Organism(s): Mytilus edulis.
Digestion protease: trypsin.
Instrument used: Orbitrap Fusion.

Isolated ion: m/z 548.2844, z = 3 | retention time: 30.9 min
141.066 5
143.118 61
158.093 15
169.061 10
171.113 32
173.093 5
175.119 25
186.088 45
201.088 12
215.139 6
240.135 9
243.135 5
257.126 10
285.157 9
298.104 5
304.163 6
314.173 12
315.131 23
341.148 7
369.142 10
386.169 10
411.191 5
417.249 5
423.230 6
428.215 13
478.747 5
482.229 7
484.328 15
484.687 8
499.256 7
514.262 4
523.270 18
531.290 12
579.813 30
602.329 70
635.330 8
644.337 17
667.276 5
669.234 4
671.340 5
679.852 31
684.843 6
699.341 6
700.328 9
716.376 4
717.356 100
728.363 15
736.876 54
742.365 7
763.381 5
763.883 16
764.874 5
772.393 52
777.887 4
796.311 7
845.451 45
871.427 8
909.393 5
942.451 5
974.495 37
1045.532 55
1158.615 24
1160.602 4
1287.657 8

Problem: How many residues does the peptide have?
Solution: It has 15 residues.

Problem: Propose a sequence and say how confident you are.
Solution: VANAELAEKN[Deamidated]ANLER (firm)

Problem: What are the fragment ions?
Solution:
- a2, 143.118
- y1-17, 158.093
- b2, 171.113
- internal AE-28, 173.093
- y1, 175.119
- internal AN, 186.088
- internal AE, 201.088
- internal EL-28, 215.139
- internal EL, 243.135
- internal ANA, 257.126
- b3, 285.157
- y2, 304.163
- internal AEL, 314.173
- internal NAE, 315.131
- internal ANAE, 386.169
- y3, 417.249
- y7^2, 423.230
- internal NAEL, 428.215
- y8-18^2, 478.747
- y4-17, 514.262
- y9^2, 523.270
- y4, 531.290
- y10^2, 579.813
- y5, 602.329
- y11-18^2, 635.330
- y11^2, 644.337
- y12-17^2, 671.340
- y12^2, 679.852
- y6-18, 699.341
- y6-17, 700.328
- y6, 717.356
- y13-17^2, 728.363
- y13^2, 736.876
- y14-18^2, 763.381
- y14-17^2, 763.883
- y14^2, 772.393
- y7, 845.451
- y8, 974.495
- y9, 1045.532
- y10, 1158.615
- y11, 1287.657

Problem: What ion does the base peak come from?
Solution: The peak at m/z 717.356 comes from y6, that is, the last 6 residues (NANLER), charge 1+.

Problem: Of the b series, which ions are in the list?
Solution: b2 and b3.

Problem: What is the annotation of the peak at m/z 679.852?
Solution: The signal at m/z 679.852 corresponds to y12^2, namely the last 12 residues (AELAEKNANLER), charge 2+.

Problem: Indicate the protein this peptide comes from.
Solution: Paramyosin (MEDL_24660, A0A8S3RM96), residues 412 to 426.